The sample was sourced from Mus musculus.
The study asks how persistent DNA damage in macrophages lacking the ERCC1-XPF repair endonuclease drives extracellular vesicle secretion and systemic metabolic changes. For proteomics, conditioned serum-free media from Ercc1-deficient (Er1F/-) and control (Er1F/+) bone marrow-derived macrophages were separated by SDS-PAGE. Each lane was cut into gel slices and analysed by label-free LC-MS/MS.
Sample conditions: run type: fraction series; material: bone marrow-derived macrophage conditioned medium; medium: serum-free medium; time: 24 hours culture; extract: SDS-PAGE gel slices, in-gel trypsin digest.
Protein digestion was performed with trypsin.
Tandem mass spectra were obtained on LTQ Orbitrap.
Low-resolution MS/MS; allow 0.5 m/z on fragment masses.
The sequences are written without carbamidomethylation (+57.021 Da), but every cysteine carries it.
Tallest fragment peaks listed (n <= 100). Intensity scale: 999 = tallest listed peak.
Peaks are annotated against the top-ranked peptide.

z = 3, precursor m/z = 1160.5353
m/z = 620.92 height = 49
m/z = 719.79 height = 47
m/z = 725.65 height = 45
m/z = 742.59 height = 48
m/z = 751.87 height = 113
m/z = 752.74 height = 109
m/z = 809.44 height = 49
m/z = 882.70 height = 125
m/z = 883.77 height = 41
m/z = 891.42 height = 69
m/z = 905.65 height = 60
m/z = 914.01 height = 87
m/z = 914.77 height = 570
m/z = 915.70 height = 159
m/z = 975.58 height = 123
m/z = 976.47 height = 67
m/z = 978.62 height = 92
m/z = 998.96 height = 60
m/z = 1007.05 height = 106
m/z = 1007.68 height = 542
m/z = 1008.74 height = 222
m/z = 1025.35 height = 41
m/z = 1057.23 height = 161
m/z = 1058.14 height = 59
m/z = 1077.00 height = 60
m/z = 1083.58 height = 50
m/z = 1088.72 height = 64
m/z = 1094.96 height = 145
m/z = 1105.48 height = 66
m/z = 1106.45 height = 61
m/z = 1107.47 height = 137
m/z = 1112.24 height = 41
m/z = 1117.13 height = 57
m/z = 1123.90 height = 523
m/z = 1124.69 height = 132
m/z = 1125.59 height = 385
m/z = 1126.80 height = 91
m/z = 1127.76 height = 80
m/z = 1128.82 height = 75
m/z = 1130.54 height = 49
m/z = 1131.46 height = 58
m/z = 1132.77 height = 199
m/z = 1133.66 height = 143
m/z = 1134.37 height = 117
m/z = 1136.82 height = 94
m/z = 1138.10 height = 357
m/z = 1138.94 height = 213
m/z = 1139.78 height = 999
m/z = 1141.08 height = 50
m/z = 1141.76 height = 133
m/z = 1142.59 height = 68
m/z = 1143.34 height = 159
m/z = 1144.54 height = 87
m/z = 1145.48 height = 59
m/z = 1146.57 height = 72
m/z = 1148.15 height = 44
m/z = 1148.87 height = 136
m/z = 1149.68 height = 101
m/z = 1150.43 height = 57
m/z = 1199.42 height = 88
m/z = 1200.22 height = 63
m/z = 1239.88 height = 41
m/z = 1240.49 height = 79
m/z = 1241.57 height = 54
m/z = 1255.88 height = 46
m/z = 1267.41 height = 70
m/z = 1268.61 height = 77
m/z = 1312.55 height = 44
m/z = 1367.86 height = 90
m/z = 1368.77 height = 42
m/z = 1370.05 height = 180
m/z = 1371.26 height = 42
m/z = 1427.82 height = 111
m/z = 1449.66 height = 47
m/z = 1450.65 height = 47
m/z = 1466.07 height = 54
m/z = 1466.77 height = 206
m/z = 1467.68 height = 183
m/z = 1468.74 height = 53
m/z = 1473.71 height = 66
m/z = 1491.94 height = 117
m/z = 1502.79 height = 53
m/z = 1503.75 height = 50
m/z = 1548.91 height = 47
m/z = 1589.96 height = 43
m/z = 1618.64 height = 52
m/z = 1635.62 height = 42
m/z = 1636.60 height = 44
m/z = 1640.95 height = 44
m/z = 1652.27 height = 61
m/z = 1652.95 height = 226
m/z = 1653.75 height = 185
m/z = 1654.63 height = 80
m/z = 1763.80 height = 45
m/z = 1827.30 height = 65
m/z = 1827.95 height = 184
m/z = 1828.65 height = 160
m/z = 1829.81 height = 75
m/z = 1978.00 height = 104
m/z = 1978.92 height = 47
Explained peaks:
y7: 891.42
y8 +S: 978.62
y9 +F: 1125.59
y10 +D: 1240.49
y10(2+): 620.92
y12 +M(ox)D: 1502.79
y12(2+): 751.87
y13(2+) +D: 809.44
y15 +PL: 1827.95
y15(2+): 914.77
y16(2+) +W: 1007.68
y17(2+) +V: 1057.23
y21(2+): 1199.42
y22(2+) +L: 1255.88
y24(2+) +NN: 1370.05
y28(2+): 1640.95
b6: 742.59
b9 +NNL: 1083.58
b12 +GGA: 1268.61
b13 +V: 1367.86
b14 +V: 1466.77
b15 +W: 1652.95
b18 +PLD: 1978.00
y9-H2O: 1107.47
y10+i: 1241.57
b13+i: 1368.77
b14+i: 1467.68
y12+i: 1503.75
b18+i: 1978.92
ID: AQWLKDNNLGGAVVWPLDM(ox)DDFSGSFCHQR
Conf.: 0.99
Mods: oxidation on M19
Backbone bonds with an ion: 14 of 29
Measured neutral mass: 3478.584 Da
Order not shown by the fragments: A1-Q2, W3-D6, G10-A12, P16-L17, M19-D20, G24-R30